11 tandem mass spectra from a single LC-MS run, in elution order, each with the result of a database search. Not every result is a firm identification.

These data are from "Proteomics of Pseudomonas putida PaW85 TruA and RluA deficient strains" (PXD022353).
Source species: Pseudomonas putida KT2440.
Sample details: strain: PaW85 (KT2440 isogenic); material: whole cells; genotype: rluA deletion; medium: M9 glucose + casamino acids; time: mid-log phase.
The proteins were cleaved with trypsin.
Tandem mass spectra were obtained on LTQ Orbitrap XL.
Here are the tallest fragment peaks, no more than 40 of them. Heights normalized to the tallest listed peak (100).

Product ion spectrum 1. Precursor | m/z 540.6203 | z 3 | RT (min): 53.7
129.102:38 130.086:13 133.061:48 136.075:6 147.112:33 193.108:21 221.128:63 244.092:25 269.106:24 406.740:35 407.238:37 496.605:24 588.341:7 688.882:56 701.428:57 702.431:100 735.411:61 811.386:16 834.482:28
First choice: DQGKQTQVFIRGDK
Probability correct: 90%
Monoisotopic mass: 1618.8427 Da
Explained intensity: 38%
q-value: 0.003
Source protein: Tol-Pal system protein TolR (tolR, Q88NI7)
Matched peaks:
129.102	y1-H2O
130.086	y1-NH3
147.112	y1
244.092	b2
588.341	y5
688.882	y12++
735.411	y6
834.482	y7

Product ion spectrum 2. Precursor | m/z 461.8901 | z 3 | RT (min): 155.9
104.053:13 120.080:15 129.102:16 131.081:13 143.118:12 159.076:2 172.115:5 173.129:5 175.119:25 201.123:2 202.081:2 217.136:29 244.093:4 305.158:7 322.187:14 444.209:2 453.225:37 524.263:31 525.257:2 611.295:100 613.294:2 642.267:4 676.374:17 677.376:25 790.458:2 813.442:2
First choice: ISNEESISAMFR
Probability correct: 99%
Monoisotopic mass: 1382.6500 Da
Explained intensity: 71%
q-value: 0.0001
Source protein: Ribose-phosphate pyrophosphokinase (prs, Q88PX6)
Matched peaks:
104.053	M immonium
120.080	F immonium
131.081	internal SA-CO
159.076	internal SA
173.129	a2
175.119	y1
201.123	b2
202.081	internal SN
244.093	internal NE
305.158	y2-NH3
322.187	y2
444.209	b4
453.225	y3
524.263	y4
611.295	y5
642.267	b6-H2O

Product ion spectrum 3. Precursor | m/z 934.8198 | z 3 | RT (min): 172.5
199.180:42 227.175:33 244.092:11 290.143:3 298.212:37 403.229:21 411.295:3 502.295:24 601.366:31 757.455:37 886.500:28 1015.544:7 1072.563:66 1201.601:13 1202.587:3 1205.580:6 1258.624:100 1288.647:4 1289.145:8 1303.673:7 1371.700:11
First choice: IIALYKDGQSVDQLGEGEEGVVVLDR
Probability correct: 99%
Monoisotopic mass: 2801.4447 Da
Explained intensity: 98%
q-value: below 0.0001
Source protein: Alanine--tRNA ligase (alaS, Q88EI8)
Matched peaks:
199.180	a2
227.175	b2
244.092	internal DQ
290.143	y2
298.212	b3
403.229	y3
411.295	b4
502.295	y4
601.366	y5
757.455	y7
886.500	y8
1015.544	y9
1072.563	y10
1201.601	y11
1258.624	y12
1288.647	y24++
1289.145	y24++ isotope
1303.673	b12
1371.700	y13

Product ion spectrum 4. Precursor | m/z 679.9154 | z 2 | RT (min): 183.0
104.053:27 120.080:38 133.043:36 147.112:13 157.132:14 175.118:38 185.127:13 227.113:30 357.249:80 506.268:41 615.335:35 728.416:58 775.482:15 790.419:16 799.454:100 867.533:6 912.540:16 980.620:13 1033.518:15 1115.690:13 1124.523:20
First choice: SRLQVAVLIFGR
Probability correct: 45%
Alternative assignments: SRIQVAVLIFGR (45%)
Matched peaks under the best match:
120.080	F immonium
175.118	y1
227.113	b2-NH3
775.482	y7
867.533	b8
980.620	b9
1115.690	y10
Apparently also in the isolation window: LFREIMSSC[Carbamidomethyl]LALEEPLK, 3+, precursor 679.36. Ions: y1 147.112, y3 357.249, y5 615.335, y6 728.416, b6 790.419, y7 799.454, y8 912.540, b9 1124.523

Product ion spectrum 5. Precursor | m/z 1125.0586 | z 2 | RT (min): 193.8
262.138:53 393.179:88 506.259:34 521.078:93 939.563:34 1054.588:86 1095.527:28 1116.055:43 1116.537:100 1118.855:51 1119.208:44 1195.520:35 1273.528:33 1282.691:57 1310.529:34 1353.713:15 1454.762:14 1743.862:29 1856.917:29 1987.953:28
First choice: RLVQLTLDDVEATC[Carbamidomethyl]ELMDK
Probability correct: 90%
Monoisotopic mass: 2248.1079 Da
Explained intensity: 73%
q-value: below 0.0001
Source protein: DNA topoisomerase 4 subunit B (parE, Q88DB2)
Matched peaks:
262.138	y2
393.179	y3
506.259	y4
939.563	b8
1054.588	b9
1116.055	parent-H2O++
1116.537	parent-NH3++
1195.520	y10
1282.691	b11
1310.529	y11
1353.713	b12
1454.762	b13
1743.862	b15
1856.917	b16
1987.953	b17

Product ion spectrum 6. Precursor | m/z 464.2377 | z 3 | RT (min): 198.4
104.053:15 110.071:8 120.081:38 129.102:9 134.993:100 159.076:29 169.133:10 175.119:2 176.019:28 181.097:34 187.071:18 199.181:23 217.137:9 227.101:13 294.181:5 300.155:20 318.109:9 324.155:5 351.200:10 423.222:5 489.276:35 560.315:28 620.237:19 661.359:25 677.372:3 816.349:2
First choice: DALMADITASLNR
Probability correct: 99%
Monoisotopic mass: 1389.6922 Da
Explained intensity: 36%
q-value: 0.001
Source protein: Protein HflC (hflC, Q88DD6)
Matched peaks:
104.053	M immonium
159.076	a2
175.119	y1
187.071	b2
300.155	b3
318.109	internal MAD
489.276	y4
560.315	y5
661.359	y6

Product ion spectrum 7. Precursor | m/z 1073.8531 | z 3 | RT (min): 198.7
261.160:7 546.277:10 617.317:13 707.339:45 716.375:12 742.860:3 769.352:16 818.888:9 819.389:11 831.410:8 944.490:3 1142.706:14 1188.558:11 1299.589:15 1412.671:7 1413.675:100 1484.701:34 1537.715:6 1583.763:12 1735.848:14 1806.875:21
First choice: LFFYQDGVHSASANVVAPQDELDVAGQWR
Probability correct: 90%
Monoisotopic mass: 3218.5421 Da
Explained intensity: 95%
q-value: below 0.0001
Source protein: Sulfur transfer protein complex, TusD subunit (tusD, Q88FT9)
Matched peaks:
261.160	b2
546.277	y4
617.317	y5
707.339	y12++
716.375	y6
742.860	y13++
769.352	b14++
818.888	b15++
819.389	b15++ isotope
831.410	y7
944.490	y8
1188.558	y10
1299.589	y11-NH3
1413.675	y12
1484.701	y13
1537.715	b14
1583.763	y14
1735.848	b16
1806.875	b17

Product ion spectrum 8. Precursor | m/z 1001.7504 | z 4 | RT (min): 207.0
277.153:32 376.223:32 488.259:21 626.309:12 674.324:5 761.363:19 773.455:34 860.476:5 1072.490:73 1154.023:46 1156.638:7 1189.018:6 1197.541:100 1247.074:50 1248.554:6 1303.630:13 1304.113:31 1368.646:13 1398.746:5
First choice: YLVLQGVSPAQLELVSYGEERPVATGNDEQSWAQNR
Probability correct: 90%
Monoisotopic mass: 4002.9712 Da
Explained intensity: 87%
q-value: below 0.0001
Source protein: Peptidoglycan-associated lipoprotein (pal, P0A138)
Matched peaks:
277.153	b2
376.223	b3
488.259	y4
761.363	y6
773.455	b7
860.476	b8
1072.490	y19++
1154.023	y20++
1156.638	b11
1189.018	y21-NH3++
1197.541	y21++
1247.074	y22++
1303.630	y23++
1398.746	b13

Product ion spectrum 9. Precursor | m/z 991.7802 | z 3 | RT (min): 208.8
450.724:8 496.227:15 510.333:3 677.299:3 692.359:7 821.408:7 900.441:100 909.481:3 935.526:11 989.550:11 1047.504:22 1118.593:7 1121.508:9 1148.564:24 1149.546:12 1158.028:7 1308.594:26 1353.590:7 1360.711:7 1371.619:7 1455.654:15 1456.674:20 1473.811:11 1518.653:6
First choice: FDTSKLEAGGDYSFFC[Carbamidomethyl]TFPGHISMMK
Probability correct: 90%
Monoisotopic mass: 2972.3183 Da
Explained intensity: 73%
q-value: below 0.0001
Source protein: Azurin (PP_4870, Q88DF5)
Matched peaks:
450.724	y8++
496.227	y4
677.299	b13-H2O++
692.359	b6
821.408	b7
900.441	y8
1047.504	y9
1121.508	b11
1148.564	y10
1308.594	y11
1353.590	b13-H2O
1371.619	b13
1455.654	y12
1518.653	b14

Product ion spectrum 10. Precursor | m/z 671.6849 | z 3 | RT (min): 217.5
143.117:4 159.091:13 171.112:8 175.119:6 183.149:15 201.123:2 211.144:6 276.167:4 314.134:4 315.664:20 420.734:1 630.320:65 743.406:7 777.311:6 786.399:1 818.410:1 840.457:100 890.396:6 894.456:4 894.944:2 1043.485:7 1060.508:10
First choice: LGLPTDYWNLPLPQETR
Probability correct: 90%
Monoisotopic mass: 2012.0367 Da
Explained intensity: 93%
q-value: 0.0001
Source protein: Membrane-bound lytic murein transglycosylase D (mltD, Q88FF2)
Matched peaks:
143.117	a2
159.091	W immonium
171.112	b2
175.119	y1
183.149	internal LP-CO
211.144	internal LP
276.167	y2
314.134	internal PTD
315.664	y5++
420.734	y7++
630.320	y5
743.406	y6
840.457	y7
1043.485	b9-NH3
1060.508	b9

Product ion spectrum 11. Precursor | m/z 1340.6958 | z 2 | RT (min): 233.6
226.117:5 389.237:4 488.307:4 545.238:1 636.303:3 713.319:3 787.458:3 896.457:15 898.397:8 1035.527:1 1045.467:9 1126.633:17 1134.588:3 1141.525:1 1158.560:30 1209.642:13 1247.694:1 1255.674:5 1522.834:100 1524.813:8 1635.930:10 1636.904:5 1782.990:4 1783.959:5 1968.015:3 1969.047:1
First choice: FDPQGPAGQFIPGLEPLEGEIVIEK
Probability correct: 90%
Monoisotopic mass: 2679.3796 Da
Explained intensity: 82%
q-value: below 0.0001
Source protein: Hydrolase, isochorismatase family (PP_1826, Q88LV1)
Matched peaks:
226.117	internal PQ
389.237	y3
488.307	y4
545.238	b5
713.319	b7
787.458	y7
898.397	b9
1045.467	b10
1126.633	y10
1141.525	b11-NH3
1158.560	b11
1209.642	y23++
1255.674	y11
1522.834	y14
1635.930	y15
1782.990	y16